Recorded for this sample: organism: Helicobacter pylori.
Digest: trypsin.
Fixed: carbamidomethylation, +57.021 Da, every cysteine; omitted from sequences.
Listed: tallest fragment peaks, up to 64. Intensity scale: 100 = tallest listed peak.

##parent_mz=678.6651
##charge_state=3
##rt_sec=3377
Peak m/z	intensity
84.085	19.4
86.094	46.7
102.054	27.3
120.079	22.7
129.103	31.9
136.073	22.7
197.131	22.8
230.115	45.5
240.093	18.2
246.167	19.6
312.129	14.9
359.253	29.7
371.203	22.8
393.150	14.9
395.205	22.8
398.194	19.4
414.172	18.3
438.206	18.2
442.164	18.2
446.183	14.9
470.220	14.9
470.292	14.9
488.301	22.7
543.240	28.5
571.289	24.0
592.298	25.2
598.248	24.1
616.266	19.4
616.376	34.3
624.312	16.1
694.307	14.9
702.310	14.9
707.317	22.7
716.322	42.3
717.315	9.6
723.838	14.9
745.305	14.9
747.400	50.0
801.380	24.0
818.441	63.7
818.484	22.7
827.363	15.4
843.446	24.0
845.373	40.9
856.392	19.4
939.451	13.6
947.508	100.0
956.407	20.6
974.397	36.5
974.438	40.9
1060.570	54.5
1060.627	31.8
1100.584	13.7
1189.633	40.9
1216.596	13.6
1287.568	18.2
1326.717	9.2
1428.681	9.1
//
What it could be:
1. TQDSPSTQELEAMQELVK: 0.99
Modified residues: none; Chemical formula: C84H140N22O34S; Precursor mass error: +5.5 ppm; Intensity explained: 43%; Observed mass: 2032.973 Da; Residues the ladder does not order: T1-Q2, D3-S6, L10-E11, E15-K18
Peak annotations:
mz,ion
488.301,y(4)
616.376,y(5)
747.400,y(6)
818.441,y(7)
1060.570,y(9)
1189.633,y(10)
230.115,b(2)
616.266,b(6)
717.315,b(7)
845.373,b(8)
974.397,b(9)
1287.568,b(12)
129.103,y(1)-18
470.292,y(4)-18
598.248,b(6)-18
827.363,b(8)-18
956.407,b(9)-18
543.240,internal-PSTQE
86.094,imm(L/I)
102.054,imm(E)